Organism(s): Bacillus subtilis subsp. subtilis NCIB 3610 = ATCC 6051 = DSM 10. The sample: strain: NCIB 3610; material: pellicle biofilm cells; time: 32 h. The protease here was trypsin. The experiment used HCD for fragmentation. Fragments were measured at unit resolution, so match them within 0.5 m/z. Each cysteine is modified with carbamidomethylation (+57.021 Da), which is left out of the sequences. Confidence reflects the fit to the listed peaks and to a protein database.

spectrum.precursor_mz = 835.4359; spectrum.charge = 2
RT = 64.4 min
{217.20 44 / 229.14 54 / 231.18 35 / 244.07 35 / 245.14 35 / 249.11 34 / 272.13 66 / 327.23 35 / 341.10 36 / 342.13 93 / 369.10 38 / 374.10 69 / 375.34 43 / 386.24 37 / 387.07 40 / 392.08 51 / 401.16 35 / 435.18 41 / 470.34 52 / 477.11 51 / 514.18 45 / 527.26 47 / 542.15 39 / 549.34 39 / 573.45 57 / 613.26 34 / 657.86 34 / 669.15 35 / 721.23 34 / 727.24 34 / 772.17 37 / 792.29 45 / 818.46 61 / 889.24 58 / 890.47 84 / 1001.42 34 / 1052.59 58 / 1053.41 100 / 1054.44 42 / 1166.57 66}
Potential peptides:
- EFDLLYYLVQNPR (99%)
PTMs: none; Calculated monoisotopic mass: 1668.8512 Da; Error: +3.6 ppm; Protein's organism: Bacillus subtilis; Order not shown by the fragments: E1-D3, Y6-L8, P12-R13
Peak annotations:
a2: 249.11
y2: 272.13
b3-H2O: 374.10
y3: 386.24
b3: 392.08
y4: 514.18
y5: 613.26
y8: 1052.59